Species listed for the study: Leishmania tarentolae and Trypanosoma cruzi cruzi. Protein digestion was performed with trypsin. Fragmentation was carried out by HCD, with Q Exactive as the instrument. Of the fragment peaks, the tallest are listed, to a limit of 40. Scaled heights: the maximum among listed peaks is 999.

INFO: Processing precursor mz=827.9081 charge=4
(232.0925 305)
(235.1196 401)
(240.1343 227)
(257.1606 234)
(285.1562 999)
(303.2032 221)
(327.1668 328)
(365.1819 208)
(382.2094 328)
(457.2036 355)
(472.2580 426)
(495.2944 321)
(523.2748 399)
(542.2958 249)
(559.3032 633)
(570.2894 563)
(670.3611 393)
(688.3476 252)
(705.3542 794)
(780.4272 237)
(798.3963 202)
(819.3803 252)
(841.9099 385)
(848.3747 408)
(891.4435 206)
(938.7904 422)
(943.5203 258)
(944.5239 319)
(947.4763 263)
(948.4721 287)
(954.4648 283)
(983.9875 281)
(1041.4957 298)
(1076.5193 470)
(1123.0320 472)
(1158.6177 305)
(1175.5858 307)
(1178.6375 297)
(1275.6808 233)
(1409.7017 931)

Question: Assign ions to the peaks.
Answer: 559.3032: y4; 688.3476: y5; 819.3803: y6; 947.4763: y7; 1076.5193: y8; 1175.5858: y9; 1409.7017: y11; 705.3542: y11^2+; 798.3963: y12^2+; 841.9099: y13^2+; 891.4435: y14^2+; 948.4721: y15^2+; 983.9875: y16^2+; 1041.4957: y17^2+; 1123.0320: y18^2+; 938.7904: y24^3+; 285.1562: b3; 382.2094: b4; 495.2944: b5; 365.1819: b4-NH3; 257.1606: a3; 235.1196: internal PH; 457.2036: internal PGTSN; 570.2894: internal PGTSNI

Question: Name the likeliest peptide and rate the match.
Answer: ANVPIPGTSNIYDANVSWPHVEKMEPWTR (99%)

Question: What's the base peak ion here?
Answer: You are looking at b3 at m/z 285.1562, which corresponds to the first 3 residues (ANV), charge 1+.

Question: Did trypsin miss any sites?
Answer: The count is 1, after K23.

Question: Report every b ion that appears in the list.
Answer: b3, b4 and b5.

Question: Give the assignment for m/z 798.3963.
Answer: m/z 798.3963 is assigned as y12^2+, that is, the last 12 residues (WPHVEKMEPWTR), charge 2+.